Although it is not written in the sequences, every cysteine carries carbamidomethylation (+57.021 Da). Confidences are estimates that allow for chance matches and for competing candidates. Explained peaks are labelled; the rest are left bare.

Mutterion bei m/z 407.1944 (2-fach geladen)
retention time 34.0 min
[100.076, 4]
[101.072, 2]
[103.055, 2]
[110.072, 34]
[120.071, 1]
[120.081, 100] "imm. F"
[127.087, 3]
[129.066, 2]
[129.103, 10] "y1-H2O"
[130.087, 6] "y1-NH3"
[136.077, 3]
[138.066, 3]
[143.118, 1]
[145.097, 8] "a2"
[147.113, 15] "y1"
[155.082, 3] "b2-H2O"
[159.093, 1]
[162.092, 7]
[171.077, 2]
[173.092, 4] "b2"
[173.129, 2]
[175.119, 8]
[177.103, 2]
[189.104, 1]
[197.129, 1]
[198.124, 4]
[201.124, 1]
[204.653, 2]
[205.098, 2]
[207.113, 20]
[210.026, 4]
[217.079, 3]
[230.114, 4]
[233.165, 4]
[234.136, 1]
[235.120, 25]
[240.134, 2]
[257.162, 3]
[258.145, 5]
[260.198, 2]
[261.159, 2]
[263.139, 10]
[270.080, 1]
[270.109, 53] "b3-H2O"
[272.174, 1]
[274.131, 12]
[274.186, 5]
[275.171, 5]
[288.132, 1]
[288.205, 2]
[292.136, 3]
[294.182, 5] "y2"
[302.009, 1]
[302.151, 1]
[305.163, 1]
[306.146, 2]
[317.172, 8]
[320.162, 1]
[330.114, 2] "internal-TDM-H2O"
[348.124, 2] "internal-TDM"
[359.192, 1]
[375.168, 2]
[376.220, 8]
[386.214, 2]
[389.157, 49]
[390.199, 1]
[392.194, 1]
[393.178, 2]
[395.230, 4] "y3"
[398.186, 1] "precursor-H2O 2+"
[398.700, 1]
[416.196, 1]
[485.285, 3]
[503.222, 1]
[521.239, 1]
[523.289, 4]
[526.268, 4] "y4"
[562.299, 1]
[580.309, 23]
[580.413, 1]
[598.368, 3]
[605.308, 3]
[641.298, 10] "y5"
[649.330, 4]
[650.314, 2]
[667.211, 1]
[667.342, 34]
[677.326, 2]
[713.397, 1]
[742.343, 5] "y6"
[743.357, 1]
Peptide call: ATDMTFK (confidence 0.99)
Formula: C35H56N8O12S
Monoisotopic mass: 812.3738 Da
Mass error: +0.5 ppm
Matched intensity: 38%
Residues the ladder does not order: none
Likely also present: FSGFTQK, charge 2, m/z 407.71; its peaks: 275.171 (y2), 376.220 (y3), 523.289 (y4), 580.309 (y5), 667.342 (y6)

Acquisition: Sampled organism(s): Homo sapiens. The sample: run type: pooled QC; method: Q Exactive HF-X, label-free data-dependent acquisition, unfractionated. Proteins were cut into peptides with trypsin. Precursors were fragmented using HCD.